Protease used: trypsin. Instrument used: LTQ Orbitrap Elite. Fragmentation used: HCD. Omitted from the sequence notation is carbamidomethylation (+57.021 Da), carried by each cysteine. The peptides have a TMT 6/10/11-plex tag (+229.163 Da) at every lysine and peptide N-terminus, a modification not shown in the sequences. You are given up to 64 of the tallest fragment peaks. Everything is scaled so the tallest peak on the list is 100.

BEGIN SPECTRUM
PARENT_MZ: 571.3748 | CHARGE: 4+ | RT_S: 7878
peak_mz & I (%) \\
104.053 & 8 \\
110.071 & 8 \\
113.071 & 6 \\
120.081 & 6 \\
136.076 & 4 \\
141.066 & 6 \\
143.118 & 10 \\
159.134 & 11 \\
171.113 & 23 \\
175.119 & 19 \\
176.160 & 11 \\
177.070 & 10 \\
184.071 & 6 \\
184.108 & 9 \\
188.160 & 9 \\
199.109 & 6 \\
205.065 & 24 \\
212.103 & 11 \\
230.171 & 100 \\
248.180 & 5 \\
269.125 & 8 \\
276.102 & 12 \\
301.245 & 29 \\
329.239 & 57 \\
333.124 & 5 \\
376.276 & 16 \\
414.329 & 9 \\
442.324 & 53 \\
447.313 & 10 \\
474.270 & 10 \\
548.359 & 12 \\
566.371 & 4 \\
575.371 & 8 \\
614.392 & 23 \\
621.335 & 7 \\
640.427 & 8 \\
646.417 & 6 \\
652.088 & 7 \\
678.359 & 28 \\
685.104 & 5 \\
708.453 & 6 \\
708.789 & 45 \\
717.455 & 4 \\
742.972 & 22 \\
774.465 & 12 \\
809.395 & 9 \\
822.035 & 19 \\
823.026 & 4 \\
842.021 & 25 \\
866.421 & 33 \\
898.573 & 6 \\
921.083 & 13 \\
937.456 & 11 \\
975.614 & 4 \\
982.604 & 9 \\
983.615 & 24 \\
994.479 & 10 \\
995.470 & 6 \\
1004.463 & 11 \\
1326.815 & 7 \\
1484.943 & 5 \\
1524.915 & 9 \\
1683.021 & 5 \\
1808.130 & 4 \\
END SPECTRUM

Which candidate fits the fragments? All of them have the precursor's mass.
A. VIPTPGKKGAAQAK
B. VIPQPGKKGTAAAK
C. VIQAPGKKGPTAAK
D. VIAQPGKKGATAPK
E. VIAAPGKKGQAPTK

Answer: A (VIPTPGKKGAAQAK). Matched b and y ions: 13 for A, 7 for B, 7 for C, 6 for D and 7 for E.

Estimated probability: 0.99
Identified fragments: 230.171 whole tag, 329.239 b1, 442.324 b2, 301.245 a1, 614.392 y12+++, 822.035 y10++, 376.276 y1, 921.083 y12++, 774.465 y6, 548.359 y10+++, 447.313 y2, 414.329 a2, 640.427 b4, 575.371 y3, 652.088 y13+++, 566.371 y7++